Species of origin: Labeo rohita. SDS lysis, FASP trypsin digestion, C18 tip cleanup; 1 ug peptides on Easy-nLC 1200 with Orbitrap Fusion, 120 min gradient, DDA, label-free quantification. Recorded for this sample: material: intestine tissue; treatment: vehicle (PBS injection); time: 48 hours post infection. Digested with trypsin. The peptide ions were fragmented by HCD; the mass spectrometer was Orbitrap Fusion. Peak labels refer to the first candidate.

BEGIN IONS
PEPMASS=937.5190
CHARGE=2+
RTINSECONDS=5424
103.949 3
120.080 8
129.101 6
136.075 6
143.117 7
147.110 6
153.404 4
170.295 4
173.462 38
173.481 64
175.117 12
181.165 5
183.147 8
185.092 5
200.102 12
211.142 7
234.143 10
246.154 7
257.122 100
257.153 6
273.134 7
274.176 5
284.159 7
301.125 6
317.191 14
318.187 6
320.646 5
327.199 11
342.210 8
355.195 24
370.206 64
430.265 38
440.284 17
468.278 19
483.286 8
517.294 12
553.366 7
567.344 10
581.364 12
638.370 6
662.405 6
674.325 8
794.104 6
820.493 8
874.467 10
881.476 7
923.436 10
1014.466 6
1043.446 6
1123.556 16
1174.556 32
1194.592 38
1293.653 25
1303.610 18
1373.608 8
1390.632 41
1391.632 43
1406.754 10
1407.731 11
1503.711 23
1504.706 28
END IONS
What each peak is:
* 147.11 = y1 +K
* 234.14 = y2 +S
* 430.27 = y4 +PV
* 517.29 = y5 +S
* 923.44 = y8 +ENY
* 1123.56 = y10 +SL
* 1194.59 = y11 +A
* 1293.65 = y12 +V
* 1406.75 = y13 +L
* 211.14 = b2 +LP
* 355.20 = b4 +SG
* 468.28 = b5 +L
* 581.36 = b6 +L
* 129.10 = y1-18
* 820.49 = b9-18
* 183.15 = a2
* 327.20 = a4
* 440.28 = a5
* 553.37 = a6
* 284.16 = internal SPV
* 567.34 = internal PSGLLV
* 136.08 = imm Y
Top candidate: LPSGLLVASLENYSPVSK
Assignment confidence: 99%
Lower-ranked matches: -
Calculated mass: 1873.0197 Da
Share of listed intensity explained: 32%
Backbone bonds with an ion: 11 of 17
From protein: Cytochrome b-c1 complex subunit mitochondrial-like protein (ROHU_028871, A0A498M3I4)
Location: 49-66
Taxon: Labeo rohita
Measured neutral mass: 1873.023 Da